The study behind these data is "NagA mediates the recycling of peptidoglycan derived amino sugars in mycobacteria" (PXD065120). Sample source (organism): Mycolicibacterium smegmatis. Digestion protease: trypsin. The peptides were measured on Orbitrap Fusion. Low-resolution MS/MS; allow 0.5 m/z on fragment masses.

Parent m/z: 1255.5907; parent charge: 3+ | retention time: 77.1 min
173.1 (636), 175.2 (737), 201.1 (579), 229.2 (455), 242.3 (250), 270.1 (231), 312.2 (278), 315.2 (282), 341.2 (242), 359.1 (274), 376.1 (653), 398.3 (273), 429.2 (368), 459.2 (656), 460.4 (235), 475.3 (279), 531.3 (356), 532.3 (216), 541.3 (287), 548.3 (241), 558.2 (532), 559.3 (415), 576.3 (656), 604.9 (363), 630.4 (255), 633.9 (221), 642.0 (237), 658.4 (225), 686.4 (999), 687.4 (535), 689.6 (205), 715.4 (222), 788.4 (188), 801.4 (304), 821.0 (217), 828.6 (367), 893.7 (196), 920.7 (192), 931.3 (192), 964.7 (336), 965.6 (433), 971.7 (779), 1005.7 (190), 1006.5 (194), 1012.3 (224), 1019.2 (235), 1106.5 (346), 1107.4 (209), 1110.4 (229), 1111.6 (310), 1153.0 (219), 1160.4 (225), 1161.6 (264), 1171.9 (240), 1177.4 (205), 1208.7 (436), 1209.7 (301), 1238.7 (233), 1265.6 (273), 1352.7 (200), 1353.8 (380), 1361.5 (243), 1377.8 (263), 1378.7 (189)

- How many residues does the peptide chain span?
  36 residues.

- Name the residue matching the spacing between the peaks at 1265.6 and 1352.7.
  A residue mass of 87.0, that of serine (S), matches the observed gap of 87.1.

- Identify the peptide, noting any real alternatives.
  TVNNFVGLAQGTKDYSTENASGGTSGPFYDGAVFHR
How sure: 99%
Next best: -

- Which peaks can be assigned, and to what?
  a2 173.1; y1 175.2; b2 201.1; y2 312.2; b3 315.2; b4 429.2; y3 459.2; y3 isotope 460.4; y4-NH3 541.3; a5 548.3; y4 558.2; b5 576.3; y10 2+ 604.9; b6-NH3 658.4; y6 686.4; y6 isotope 687.4; b7-NH3 715.4; y7 801.4; y18 2+ 920.7; y8 964.7; y9 1111.6; y22 2+ 1160.4; y10 1208.7; y10 isotope 1209.7; y11 1265.6; y12 1352.7; y26 2+ 1361.5

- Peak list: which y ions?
  y1, y2, y3, y4, y6, y7, y8, y9, y10, y11, y12, y18, y22 and y26.